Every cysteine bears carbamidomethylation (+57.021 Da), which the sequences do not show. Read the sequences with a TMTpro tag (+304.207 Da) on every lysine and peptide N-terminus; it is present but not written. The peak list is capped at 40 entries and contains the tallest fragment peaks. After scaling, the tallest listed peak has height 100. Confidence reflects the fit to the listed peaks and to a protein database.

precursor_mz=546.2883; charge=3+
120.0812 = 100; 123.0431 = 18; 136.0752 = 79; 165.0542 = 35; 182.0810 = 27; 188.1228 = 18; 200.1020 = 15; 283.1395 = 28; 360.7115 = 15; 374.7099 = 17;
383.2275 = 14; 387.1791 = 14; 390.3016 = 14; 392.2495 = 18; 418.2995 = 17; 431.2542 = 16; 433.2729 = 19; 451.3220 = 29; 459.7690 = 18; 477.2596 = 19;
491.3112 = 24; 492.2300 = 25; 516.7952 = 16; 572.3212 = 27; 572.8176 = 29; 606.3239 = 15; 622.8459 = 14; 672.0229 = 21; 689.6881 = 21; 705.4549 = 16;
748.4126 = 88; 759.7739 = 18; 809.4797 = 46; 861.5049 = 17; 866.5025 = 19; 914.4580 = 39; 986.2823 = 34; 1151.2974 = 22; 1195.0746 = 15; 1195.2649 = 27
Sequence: SVQEIQATFFY
Estimated probability: 0.99
Modifications: only the fixed ones; Elemental formula: C71[13C]7H114N14[15N]2O22; Monoisotopic mass: 1635.8469 Da; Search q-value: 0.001; Observed mass: 1635.843 Da; Specificity: one end was not made by the enzyme; Order not shown by the fragments: Q3-E4, Q6-F10
Explained peaks: 120.0812 is imm. F | 136.0752 is imm. Y | 182.0810 is y1 | 392.2495 is b1 | 491.3112 is b2 | 748.4126 is b4 | 861.5049 is b5

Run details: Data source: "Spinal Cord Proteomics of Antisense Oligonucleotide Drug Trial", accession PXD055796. The sample originates from Homo sapiens. Conditions of this sample: run type: fraction series; material: spinal cord tissue; extract: high-pH reversed-phase peptide fraction; fraction: 87. Enzymatic digestion was performed using trypsin. Acquisition details: instrument Orbitrap Astral, fragmentation HCD.